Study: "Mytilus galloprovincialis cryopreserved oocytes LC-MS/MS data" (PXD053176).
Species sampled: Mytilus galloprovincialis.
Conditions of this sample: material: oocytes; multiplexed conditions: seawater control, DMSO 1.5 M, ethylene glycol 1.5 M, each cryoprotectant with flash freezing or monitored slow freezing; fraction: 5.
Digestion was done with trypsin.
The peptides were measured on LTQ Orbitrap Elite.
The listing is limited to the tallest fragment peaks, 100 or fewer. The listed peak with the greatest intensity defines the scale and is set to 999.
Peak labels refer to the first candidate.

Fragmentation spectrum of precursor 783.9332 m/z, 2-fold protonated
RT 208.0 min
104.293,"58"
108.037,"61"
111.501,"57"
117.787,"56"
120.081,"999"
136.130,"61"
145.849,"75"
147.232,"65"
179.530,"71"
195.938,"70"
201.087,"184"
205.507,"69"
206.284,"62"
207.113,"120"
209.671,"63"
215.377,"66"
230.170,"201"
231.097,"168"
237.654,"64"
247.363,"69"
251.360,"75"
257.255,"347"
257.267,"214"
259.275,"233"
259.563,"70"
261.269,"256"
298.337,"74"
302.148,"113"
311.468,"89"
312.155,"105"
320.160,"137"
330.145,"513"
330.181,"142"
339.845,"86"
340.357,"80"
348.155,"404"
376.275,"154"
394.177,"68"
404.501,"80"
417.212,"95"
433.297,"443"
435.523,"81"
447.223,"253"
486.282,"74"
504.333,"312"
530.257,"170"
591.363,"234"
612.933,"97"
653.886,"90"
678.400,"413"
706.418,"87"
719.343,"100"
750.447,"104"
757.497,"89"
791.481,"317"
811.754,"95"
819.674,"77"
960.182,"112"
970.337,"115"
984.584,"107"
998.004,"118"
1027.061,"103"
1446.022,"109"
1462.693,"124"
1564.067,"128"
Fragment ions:
y1 +K[TMT6plex] 376.275
y2 +G 433.297
y3 +A 504.333
y4 +S 591.363
y5 +S 678.400
y6 +L 791.481
b2 +[Acetyl]-AS 201.087
b3 +F 348.155
b4 +V 447.223
b3-H2O 330.145
b5-H2O 530.257
a3 320.160
int. TE 231.097
immonium F 120.081
tag ion 230.170
Leading candidate: [Acetyl]-ASFVTEVLSSAGK[TMT6plex]
ID confidence: firm
Modifications: acetylation on the N-terminus and a TMT 6/10/11-plex tag on K13